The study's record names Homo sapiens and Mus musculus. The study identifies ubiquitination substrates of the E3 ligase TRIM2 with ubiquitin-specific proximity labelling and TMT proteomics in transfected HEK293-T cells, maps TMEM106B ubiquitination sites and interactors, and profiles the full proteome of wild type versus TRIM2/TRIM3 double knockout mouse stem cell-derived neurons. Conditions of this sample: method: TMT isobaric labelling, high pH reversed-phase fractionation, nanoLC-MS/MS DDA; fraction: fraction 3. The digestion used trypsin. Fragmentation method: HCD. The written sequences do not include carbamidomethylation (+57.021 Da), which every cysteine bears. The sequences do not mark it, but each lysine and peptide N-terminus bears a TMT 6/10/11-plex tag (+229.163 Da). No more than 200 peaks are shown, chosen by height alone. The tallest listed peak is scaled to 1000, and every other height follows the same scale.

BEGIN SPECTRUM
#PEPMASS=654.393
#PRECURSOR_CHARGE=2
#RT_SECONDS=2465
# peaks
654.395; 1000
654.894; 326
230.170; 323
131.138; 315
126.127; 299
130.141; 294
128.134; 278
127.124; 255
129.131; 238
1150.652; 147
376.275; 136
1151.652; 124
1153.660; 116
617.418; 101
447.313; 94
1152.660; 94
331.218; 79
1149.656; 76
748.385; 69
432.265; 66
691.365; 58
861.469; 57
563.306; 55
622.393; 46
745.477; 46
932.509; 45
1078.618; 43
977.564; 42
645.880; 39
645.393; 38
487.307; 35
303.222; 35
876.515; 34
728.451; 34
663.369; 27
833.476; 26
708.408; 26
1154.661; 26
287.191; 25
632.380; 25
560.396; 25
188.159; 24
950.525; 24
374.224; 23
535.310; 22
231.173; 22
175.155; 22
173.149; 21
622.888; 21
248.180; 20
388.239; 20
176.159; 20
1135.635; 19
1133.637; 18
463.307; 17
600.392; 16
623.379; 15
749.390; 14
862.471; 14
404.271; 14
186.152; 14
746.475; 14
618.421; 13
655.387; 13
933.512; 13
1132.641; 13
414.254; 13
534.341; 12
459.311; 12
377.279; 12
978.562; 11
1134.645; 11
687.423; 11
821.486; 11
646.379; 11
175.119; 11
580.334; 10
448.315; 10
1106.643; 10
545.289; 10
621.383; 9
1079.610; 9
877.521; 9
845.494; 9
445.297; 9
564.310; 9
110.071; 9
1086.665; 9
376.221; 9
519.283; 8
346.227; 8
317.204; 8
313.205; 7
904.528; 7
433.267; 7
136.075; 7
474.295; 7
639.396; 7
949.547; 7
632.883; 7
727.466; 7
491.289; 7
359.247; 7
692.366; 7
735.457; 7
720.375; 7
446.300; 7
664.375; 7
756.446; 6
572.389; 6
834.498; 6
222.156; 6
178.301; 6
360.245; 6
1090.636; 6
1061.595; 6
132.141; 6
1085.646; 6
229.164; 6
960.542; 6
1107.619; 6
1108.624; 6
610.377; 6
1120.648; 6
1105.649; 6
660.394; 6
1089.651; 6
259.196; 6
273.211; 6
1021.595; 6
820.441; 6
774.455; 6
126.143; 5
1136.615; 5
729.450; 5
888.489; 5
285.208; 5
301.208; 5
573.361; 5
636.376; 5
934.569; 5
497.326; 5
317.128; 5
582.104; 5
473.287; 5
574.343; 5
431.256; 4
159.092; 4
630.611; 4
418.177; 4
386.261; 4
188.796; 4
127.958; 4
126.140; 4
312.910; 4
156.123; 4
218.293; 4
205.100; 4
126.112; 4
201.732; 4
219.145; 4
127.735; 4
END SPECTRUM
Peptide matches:
1. TTMQGLAK: 0.99
Mods: only the fixed ones | Formula: C51[13C]8H104N12[15N]2O16S | Calculated mass: 1306.7685 Da | Cleavages seen: 7 of 7 | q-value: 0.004 | Neutral mass: 1306.771 Da | Order not shown by the fragments: none
Matched peaks:
  126.127 tag reporter
  127.124 tag reporter
  128.134 tag reporter
  129.131 tag reporter
  130.141 tag reporter
  131.138 tag reporter
  132.141 tag reporter iso1
  230.170 cleaved tag
  231.173 cleaved tag iso1
  303.222 a1
  317.128 internal MQG
  331.218 b1
  359.247 y1-NH3
  376.275 y1
  377.279 y1 iso1
  404.271 a2
  414.254 b2-H2O
  418.177 internal TMQG
  432.265 b2
  433.267 b2 iso1
  447.313 y2
  448.315 y2 iso1
  535.310 a3
  560.396 y3
  563.306 b3
  564.310 b3 iso1
  600.392 y4-NH3
  617.418 y4
  618.421 y4 iso1
  645.880 p-NH3++
  646.379 p-NH3++ iso1
  654.395 p++
  654.894 p++ iso1
  663.369 a4
  664.375 a4 iso1
  691.365 b4
  692.366 b4 iso1
  728.451 y5-NH3
  729.450 y5-NH3 iso1
  745.477 y5
  746.475 y5 iso1
  748.385 b5
  749.390 b5 iso1
  833.476 a6
  861.469 b6
  862.471 b6 iso1
  876.515 y6
  877.521 y6 iso1
  932.509 b7
  933.512 b7 iso1
  960.542 y7-NH3
  977.564 y7
  978.562 y7 iso1